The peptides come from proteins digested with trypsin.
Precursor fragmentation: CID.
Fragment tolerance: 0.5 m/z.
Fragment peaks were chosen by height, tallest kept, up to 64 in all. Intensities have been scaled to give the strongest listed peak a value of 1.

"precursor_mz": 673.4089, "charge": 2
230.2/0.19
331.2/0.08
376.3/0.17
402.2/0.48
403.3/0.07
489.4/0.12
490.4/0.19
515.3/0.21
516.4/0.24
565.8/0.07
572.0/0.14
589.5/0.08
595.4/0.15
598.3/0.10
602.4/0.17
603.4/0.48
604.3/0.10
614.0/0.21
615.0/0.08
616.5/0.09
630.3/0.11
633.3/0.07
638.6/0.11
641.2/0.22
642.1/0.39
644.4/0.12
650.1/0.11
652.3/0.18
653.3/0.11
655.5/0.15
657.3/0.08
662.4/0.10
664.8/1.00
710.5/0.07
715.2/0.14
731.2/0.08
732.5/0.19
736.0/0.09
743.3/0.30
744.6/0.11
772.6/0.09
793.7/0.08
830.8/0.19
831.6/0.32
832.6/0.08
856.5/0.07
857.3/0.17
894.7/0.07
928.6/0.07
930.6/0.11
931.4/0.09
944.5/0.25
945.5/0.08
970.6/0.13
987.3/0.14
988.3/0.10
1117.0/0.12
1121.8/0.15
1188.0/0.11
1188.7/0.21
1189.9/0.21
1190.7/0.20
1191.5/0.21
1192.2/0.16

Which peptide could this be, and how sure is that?
#1 (+229.16)-GDIVELNK(+229.16) (prob. 0.99)

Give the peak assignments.
376.3 → y1
402.2 → b2
403.3 → b2 iso1
490.4 → y2
515.3 → b3
603.4 → y3
604.3 → y3 iso1
664.8 → prec-H2O++
732.5 → y4
743.3 → b5
831.6 → y5
832.6 → y5 iso1
856.5 → b6
944.5 → y6
945.5 → y6 iso1
970.6 → b7

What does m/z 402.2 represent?
Peak at m/z 402.2, assigned b2: the first 2 residues (GD), charge 1+.

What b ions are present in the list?
b2, b3, b5, b6 and b7.

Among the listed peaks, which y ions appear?
y1, y2, y3, y4, y5 and y6.